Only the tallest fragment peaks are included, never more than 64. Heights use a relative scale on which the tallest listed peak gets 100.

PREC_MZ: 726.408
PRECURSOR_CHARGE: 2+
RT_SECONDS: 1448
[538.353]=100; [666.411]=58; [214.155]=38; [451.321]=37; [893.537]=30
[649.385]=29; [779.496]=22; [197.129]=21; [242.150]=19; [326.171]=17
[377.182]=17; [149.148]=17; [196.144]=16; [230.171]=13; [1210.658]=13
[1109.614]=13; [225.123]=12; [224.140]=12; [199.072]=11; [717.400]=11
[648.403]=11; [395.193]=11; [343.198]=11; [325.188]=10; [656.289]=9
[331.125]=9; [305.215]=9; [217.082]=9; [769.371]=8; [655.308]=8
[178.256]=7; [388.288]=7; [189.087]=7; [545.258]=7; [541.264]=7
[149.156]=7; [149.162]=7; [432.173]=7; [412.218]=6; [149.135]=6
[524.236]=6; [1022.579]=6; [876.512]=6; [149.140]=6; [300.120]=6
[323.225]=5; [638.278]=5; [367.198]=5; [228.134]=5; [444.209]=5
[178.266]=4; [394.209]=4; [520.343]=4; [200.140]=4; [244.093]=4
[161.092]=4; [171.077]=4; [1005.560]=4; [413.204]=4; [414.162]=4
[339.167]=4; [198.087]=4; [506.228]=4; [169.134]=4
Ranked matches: {"QLTSENLQSK[+304.2071]": "confident"}
Molecular formula: C55[13C]7H107N15[15N]2O22
Intensity explained: 75%
Bonds covered: 8 of 9
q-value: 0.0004
Source protein: Electron transfer flavoprotein-ubiquinone oxidoreductase, mitochondrial (Etfdh, Q921G7)
Taxon: Mus musculus
Measured neutral mass: 1450.801 Da
Residues whose order the peaks leave open: Q1-L2
Explained peaks: 161.092 internal TS-28, 171.077 internal TS-18, 189.087 internal TS, 199.072 internal SE-18, 200.140 internal NL-28, 214.155 a2, 217.082 internal SE, 224.140 b2-18, 225.123 b2-17, 228.134 internal NL, 242.150 b2, 244.093 internal EN, 305.215 whole tag, 325.188 b3-18, 326.171 b3-17, 331.125 internal SEN, 343.198 b3, 412.218 b4-18, 413.204 b4-17, 432.173 internal TSEN, 444.209 internal SENL, 451.321 y1, 520.343 y2-18, 538.353 y2, 541.264 b5-18, 648.403 y3-18, 649.385 y3-17, 655.308 b6-18, 656.289 b6-17, 666.411 y3, 717.400 prec-18^2, 769.371 b7-17, 779.496 y4, 876.512 y5-17, 893.537 y5, 1005.560 y6-17, 1022.579 y6, 1109.614 y7, 1210.658 y8

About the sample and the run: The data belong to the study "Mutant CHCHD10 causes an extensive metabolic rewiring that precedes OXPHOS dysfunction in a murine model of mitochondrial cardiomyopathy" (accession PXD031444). The sample originates from Mus musculus. The sample: material: heart. Digested with trypsin. Instrument used: Orbitrap Fusion Lumos. Fragmentation used: HCD.